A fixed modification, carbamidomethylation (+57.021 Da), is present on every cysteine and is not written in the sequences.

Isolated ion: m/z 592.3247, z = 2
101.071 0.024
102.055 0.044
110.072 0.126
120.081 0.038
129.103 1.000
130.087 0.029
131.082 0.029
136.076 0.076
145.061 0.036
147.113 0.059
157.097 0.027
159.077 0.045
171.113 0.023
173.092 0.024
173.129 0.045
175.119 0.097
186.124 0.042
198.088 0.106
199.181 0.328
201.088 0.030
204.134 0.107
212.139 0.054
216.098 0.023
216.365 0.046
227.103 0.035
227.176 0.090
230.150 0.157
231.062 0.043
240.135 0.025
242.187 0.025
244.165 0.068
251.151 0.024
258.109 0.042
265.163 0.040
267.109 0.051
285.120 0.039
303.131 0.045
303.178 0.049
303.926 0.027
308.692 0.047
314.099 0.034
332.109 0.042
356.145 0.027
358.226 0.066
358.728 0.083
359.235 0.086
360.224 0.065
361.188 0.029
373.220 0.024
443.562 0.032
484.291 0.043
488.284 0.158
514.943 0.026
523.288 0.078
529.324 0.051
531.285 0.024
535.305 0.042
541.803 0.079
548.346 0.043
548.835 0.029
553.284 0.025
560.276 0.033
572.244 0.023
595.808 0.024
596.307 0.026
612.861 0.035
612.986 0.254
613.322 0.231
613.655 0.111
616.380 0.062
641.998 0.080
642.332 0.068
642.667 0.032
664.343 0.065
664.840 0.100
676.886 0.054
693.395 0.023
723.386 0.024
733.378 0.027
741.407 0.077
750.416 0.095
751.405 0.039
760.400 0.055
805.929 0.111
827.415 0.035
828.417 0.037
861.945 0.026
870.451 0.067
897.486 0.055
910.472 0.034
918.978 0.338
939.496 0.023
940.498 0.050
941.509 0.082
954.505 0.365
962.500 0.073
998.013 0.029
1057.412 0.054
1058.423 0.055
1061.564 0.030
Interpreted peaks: 147.113 y1 | 204.134 y2 | 360.224 y4 | 523.288 y5 | 693.395 y7 | 750.416 y8 | 897.486 y9 | 954.505 y10 | 541.803 y11^2+ | 230.150 b2 | 129.103 y1-H2O | 130.087 y1-NH3 | 186.124 y2-H2O | 212.139 b2-H2O | 120.081 immonium F | 136.076 immonium Y
Call: TKGFGGIYGVGK
Confidence: 0.90
Other possibilities: nothing close
Mods: none; Elemental formula: C55H86N14O15; Calculated mass: 1182.6397 Da; Precursor error: -4.1 ppm; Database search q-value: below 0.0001; Taxon: Mus musculus; Measured neutral mass: 1182.635 Da; Residues whose order the peaks leave open: G6-I7, G9-V10

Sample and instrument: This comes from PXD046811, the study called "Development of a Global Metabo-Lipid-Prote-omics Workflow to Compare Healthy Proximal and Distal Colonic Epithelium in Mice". The sample is from Mus musculus. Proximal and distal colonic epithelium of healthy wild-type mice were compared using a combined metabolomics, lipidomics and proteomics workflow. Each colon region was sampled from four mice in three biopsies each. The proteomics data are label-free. Sample conditions: genotype: wild type; health: healthy. The enzyme used for digestion was trypsin. Spectra were acquired by HCD fragmentation; the instrument was Q Exactive HF-X.